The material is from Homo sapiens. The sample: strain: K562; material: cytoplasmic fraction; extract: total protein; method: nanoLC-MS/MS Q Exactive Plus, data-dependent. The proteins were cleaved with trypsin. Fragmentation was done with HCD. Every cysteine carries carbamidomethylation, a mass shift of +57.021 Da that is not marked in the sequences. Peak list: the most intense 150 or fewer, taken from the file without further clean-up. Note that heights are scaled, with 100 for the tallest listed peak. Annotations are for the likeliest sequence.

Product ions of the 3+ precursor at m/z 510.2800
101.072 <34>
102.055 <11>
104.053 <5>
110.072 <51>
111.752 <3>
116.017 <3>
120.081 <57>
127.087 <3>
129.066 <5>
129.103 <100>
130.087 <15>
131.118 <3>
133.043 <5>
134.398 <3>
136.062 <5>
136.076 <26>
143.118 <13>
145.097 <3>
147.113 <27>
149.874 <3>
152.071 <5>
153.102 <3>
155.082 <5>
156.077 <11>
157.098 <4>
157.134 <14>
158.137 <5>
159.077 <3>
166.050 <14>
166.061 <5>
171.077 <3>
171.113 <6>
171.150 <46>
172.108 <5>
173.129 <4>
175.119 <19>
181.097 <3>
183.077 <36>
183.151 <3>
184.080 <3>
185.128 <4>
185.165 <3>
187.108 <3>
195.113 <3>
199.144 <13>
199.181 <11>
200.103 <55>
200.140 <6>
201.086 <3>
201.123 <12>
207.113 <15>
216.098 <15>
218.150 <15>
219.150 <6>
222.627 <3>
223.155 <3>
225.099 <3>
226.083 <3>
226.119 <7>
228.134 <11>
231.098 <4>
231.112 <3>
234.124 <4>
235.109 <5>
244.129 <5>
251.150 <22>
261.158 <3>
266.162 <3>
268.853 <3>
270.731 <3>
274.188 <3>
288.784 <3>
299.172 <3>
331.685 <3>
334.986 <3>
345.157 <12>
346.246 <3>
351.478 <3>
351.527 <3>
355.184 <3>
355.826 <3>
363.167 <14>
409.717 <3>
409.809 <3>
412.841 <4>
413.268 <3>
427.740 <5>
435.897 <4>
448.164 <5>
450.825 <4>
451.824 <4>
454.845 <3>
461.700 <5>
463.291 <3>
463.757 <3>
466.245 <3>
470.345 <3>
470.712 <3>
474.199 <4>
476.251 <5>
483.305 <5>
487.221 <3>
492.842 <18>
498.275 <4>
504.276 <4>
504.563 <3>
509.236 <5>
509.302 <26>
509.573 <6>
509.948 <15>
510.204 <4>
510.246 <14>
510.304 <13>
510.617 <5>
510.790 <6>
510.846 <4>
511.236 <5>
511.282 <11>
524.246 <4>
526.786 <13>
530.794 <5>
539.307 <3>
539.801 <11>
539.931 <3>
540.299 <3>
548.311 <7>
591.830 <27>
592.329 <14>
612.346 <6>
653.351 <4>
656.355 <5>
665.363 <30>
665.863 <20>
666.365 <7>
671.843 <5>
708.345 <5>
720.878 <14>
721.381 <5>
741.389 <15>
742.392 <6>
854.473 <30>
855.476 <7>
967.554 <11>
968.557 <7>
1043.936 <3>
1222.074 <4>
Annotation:
129.103	y1-18
120.081	Imm-F
200.103	b2
110.072	Imm-H
183.077	b2-17
101.072	Imm-Q
665.363	y11^2
854.473	y7
147.113	y1
591.830	y10^2
665.863	y11^2 iso1
741.389	y6
207.113	internal FS-28
218.150	y2
130.087	y1-17
216.098	internal SQ
720.878	y12-17^2
363.167	internal QFS
592.329	y10^2 iso1
345.157	internal QFS-18
201.123	y2-17
967.554	y8
539.801	y9-17^2
102.055	Imm-E
855.476	y7 iso1
548.311	y9^2
666.365	y11^2 iso2
968.557	y8 iso1
742.392	y6 iso1
200.140	y2-18
612.346	y5
172.108	a2
235.109	internal FS
509.236	internal LEEH
656.355	y11-18^2
476.251	internal FSQI
483.305	y4
427.740	y7^2
721.381	y12-17^2 iso1
524.246	internal EEHK
504.276	precursor-18^3
540.299	y9-17^2 iso1
539.307	y9-18^2
266.162	internal HK
466.245	internal EHKA
346.246	y3
184.080	b2-17 iso1
Suggested sequence: AQFSQILEEHKAK (prob. 90%)
Chemical formula: C68H109N19O21; Calculated mass: 1527.8045 Da; Mass error: +8.9 ppm; Explained intensity: 55%; Backbone bonds with an ion: 11 of 12; Source protein: SH3 domain-binding protein 5-like (SH3BP5L, Q7L8J4); Protein positions: 230-242; Organism: Homo sapiens; Precursor neutral mass: 1527.818 Da